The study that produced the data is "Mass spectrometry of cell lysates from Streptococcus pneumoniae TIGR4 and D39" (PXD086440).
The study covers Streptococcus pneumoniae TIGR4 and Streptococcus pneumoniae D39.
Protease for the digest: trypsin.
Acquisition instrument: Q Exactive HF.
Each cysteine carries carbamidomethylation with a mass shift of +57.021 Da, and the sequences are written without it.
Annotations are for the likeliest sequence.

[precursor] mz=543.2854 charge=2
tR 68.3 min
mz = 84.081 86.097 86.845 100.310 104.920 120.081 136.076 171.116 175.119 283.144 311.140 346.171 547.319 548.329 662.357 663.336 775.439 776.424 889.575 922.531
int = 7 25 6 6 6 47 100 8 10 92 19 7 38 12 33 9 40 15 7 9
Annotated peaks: y(1) +R (175.119), y(5) (547.319), y(6) +D (662.357), y(7) +L (775.439), b(2) +YF (311.140), y(3)-NH3 (346.171), a(2) (283.144), immonium L/I (86.097), immonium F (120.081), immonium Y (136.076)
Matches:
  YFLDALSTR | almost certain
Modified residues: none; Chemical formula: C50H76N12O15; Calculated monoisotopic mass: 1084.5553 Da; Intensity explained: 83%; Backbone bonds with an ion: 4 of 8; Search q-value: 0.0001; Precursor neutral mass: 1084.556 Da; Order taken from the database: Y1-F2, A5-T8